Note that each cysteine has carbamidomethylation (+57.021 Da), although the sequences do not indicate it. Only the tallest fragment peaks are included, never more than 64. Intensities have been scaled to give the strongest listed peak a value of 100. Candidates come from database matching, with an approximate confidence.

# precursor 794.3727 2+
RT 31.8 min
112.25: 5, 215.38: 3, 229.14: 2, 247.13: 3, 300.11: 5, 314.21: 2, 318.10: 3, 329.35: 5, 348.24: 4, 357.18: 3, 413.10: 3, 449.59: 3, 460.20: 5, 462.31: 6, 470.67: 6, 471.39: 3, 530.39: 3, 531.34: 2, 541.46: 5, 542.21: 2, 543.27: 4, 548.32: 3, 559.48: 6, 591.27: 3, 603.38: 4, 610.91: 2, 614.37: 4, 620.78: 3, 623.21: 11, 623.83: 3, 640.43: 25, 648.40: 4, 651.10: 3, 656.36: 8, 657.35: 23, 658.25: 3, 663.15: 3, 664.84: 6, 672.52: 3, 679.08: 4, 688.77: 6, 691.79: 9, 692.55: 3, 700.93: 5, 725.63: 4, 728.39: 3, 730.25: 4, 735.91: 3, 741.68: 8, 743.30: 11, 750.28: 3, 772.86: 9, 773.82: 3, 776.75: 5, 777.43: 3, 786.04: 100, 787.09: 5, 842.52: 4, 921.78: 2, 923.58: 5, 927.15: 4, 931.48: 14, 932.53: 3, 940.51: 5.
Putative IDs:
- (carb)-RRDADPADTSEAAVA - 85%
- another sequence or form - 15%
Mods: carbamylation on the N-terminus
Chemical formula: C62H102N22O27
Precursor error: +1.5 ppm
Share of listed intensity explained: 23%
Bonds covered: 5 of 14
Organism: Methylorubrum extorquens
Neutral mass: 1586.731 Da
Residues whose order the peaks leave open: R1-D3, P6-D8, T9-S10, E11-A15
Peaks accounted for:
y5+: 460.20
b3+: 471.39
b4+: 542.21
b5-NH3+: 640.43
y7+: 648.40
b5+: 657.35
b5+ iso1: 658.25
b13-NH3++ or b13-H2O++: 691.79
y10+: 931.48
y10+ iso1: 932.53
b8+: 940.51

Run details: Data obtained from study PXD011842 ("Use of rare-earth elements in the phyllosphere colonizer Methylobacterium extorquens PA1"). Origin (species): Methylorubrum extorquens PA1. Cells lysed in 8 M urea by sonication, reduced with TCEP, alkylated with iodoacetamide, trypsin-digested, C18-desalted; nanoLC on a 50 cm EASY-Spray C18 column, Orbitrap Fusion DDA top-speed with HCD and ion-trap MS2. Sample details: strain: PA1; material: bacterial cells. The protease used was trypsin. The fragmentation method was HCD, and the measurements were made on Orbitrap Fusion. MS2 resolution: low (0.5 m/z tolerance).